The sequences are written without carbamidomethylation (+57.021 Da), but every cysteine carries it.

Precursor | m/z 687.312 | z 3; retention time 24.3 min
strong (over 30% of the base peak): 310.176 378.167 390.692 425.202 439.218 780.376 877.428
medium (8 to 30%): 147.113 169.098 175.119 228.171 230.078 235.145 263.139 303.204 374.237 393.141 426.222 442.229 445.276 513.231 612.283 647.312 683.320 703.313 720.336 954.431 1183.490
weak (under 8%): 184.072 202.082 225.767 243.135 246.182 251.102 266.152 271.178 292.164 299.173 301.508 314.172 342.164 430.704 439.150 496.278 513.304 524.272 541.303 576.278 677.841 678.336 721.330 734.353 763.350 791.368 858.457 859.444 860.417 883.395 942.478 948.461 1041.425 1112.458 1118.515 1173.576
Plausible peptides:
  NDYGSKDFGGAAPPAGENHR, 0.99
Formula: C87H126N28O31
Intensity explained: 52%
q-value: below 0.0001
Precursor neutral mass: 2058.914 Da
Interpreted peaks: 175.12 is y1+; 426.22 is y3+; 612.28 is y5+; 683.32 is y6+; 342.16 is y6++; 780.38 is y7+; 390.69 is y7++; 877.43 is y8+; 439.22 is y8++; 948.46 is y9+; 230.08 is b2+; 393.14 is b3+; 1041.43 is b10+; 1112.46 is b11+; 1183.49 is b12+; 763.35 is y7-NH3+; 430.70 is y8-NH3++; 202.08 is a2+; 169.10 is internal AP; 266.15 is internal APP

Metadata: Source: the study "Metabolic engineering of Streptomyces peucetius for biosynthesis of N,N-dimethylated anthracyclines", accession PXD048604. The sample originates from Streptomyces peucetius subsp. caesius. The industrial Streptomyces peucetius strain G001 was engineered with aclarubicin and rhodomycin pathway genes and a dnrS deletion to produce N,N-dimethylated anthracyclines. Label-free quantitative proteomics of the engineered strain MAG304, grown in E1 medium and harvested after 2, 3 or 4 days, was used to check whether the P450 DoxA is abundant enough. Digest: trypsin. How were the spectra acquired? On Q Exactive HF, using HCD.